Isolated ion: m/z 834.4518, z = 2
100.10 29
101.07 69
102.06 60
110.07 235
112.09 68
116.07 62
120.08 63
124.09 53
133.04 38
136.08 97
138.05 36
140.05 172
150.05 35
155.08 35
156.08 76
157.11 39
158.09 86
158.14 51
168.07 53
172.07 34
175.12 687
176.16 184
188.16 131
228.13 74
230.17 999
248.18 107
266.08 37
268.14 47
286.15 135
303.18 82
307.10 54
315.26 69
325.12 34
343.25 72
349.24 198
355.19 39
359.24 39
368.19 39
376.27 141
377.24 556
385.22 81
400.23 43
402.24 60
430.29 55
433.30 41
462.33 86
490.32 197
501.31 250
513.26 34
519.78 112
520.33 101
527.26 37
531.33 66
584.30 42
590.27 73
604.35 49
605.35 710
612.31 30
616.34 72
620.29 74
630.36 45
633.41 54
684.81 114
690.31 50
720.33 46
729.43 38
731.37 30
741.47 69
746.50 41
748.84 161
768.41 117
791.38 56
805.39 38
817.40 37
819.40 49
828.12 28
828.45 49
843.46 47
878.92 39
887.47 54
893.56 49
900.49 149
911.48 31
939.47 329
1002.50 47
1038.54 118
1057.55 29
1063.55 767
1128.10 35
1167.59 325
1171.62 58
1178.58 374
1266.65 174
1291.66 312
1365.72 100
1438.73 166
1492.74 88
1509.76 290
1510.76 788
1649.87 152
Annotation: 175.12 [y1 +R] | 303.18 [y2 +Q] | 402.24 [y3 +V] | 501.31 [y4 +V] | 630.36 [y5 +E] | 729.43 [y6 +V] | 843.46 [y7 +N] | 900.49 [y8 +G] | 1063.55 [y9 +Y] | 1178.58 [y10 +D] | 1291.66 [y11 +I] | 377.24 [b1 +[TMT6plex]-F] | 490.32 [b2 +I] | 605.35 [b3 +D] | 768.41 [b4 +Y] | 939.47 [b6 +GN] | 1038.54 [b7 +V] | 1167.59 [b8 +E] | 1266.65 [b9 +V] | 1365.72 [b10 +V] | 157.11 [y1-H2O] | 158.09 [y1-NH3] | 286.15 [y2-NH3] | 385.22 [y3-NH3] | 349.24 [a1] | 462.33 [a2] | 911.48 [a6] | 172.07 [int GN] | 228.13 [int VQ] | 101.07 [imm Q] | 102.06 [imm E] | 112.09 [imm R-NH3] | 120.08 [imm F] | 136.08 [imm Y] | 230.17 [intact tag]
First choice: [TMT6plex]-FIDYGNVEVVQR
Certainty: confident
Modified residues: a TMT 6/10/11-plex tag on the N-terminus
Calculated monoisotopic mass: 1666.8882 Da
Precursor mass error: +0.5 ppm
Explained intensity: 59%
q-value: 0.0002
Stretches of unproven order: none

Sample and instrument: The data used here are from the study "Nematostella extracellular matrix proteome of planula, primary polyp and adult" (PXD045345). Species sampled: Nematostella vectensis. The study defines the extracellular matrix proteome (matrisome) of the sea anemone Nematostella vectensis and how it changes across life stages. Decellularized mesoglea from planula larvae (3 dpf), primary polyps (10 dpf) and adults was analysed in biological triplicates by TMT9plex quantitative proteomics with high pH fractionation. Recorded for this sample: material: decellularized mesoglea (extracellular matrix). Protease for the digest: trypsin. MS instrument: Q Exactive.